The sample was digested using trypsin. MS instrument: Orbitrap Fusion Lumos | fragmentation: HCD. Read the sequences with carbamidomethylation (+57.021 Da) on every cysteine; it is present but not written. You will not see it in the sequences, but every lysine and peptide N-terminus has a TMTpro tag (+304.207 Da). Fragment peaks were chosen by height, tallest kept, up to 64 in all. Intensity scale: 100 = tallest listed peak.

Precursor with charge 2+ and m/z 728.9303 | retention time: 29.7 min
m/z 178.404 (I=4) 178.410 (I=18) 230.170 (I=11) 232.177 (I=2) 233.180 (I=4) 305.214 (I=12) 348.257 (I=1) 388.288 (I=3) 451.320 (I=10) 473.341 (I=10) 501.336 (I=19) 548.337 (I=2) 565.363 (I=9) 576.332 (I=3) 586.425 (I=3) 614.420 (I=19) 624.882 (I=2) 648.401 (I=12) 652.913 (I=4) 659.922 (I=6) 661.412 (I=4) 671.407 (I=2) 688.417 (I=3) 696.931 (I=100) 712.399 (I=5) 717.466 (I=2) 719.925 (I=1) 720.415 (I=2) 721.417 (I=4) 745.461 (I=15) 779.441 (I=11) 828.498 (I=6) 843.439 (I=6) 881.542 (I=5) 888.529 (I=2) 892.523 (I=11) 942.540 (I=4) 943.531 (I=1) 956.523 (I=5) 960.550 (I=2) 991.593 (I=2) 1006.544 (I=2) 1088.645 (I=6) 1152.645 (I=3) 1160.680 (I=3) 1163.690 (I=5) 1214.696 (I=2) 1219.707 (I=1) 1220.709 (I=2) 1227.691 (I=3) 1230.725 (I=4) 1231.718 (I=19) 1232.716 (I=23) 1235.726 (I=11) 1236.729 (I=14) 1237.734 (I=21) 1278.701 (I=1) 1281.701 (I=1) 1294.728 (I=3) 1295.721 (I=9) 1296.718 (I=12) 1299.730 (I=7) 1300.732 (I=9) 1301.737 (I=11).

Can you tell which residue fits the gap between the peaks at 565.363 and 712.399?
The gap is 147.036, which matches methionine (M) with oxidation, residue mass 147.035.

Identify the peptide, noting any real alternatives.
PVLMM[Oxidation]NK (99%)

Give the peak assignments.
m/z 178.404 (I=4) [unknown] 178.410 (I=18) [unknown] 230.170 (I=11) [unknown] 232.177 (I=2) [unknown] 233.180 (I=4) [unknown] 305.214 (I=12) [tag ion] 348.257 (I=1) [unknown] 388.288 (I=3) [unknown] 451.320 (I=10) [y1] 473.341 (I=10) [a2] 501.336 (I=19) [b2] 548.337 (I=2) [y2-NH3] 565.363 (I=9) [y2] 576.332 (I=3) [unknown] 586.425 (I=3) [a3] 614.420 (I=19) [b3] 624.882 (I=2) [unknown] 648.401 (I=12) [y3-CH4SO] 652.913 (I=4) [unknown] 659.922 (I=6) [unknown] 661.412 (I=4) [unknown] 671.407 (I=2) [unknown] 688.417 (I=3) [unknown] 696.931 (I=100) [precursor-CH4SO²⁺] 712.399 (I=5) [y3] 717.466 (I=2) [a4] 719.925 (I=1) [precursor-H2O²⁺] 720.415 (I=2) [precursor-NH3²⁺] 721.417 (I=4) [unknown] 745.461 (I=15) [b4] 779.441 (I=11) [y4-CH4SO] 828.498 (I=6) [b5-CH4SO] 843.439 (I=6) [y4] 881.542 (I=5) [unknown] 888.529 (I=2) [unknown] 892.523 (I=11) [y5-CH4SO] 942.540 (I=4) [b6-CH4SO] 943.531 (I=1) [unknown] 956.523 (I=5) [y5] 960.550 (I=2) [unknown] 991.593 (I=2) [y6-CH4SO] 1006.544 (I=2) [b6] 1088.645 (I=6) [unknown] 1152.645 (I=3) [unknown] 1160.680 (I=3) [unknown] 1163.690 (I=5) [unknown] 1214.696 (I=2) [unknown] 1219.707 (I=1) [unknown] 1220.709 (I=2) [unknown] 1227.691 (I=3) [unknown] 1230.725 (I=4) [unknown] 1231.718 (I=19) [unknown] 1232.716 (I=23) [unknown] 1235.726 (I=11) [unknown] 1236.729 (I=14) [unknown] 1237.734 (I=21) [unknown] 1278.701 (I=1) [unknown] 1281.701 (I=1) [unknown] 1294.728 (I=3) [unknown] 1295.721 (I=9) [unknown] 1296.718 (I=12) [unknown] 1299.730 (I=7) [unknown] 1300.732 (I=9) [unknown] 1301.737 (I=11) [unknown].

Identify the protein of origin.
Elongation factor 2 (EEF2, P13639), residues 153 to 159.

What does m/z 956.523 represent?
The peak at m/z 956.523 is assigned to y5, which represents the last 5 residues (LMMNK), charge 1+.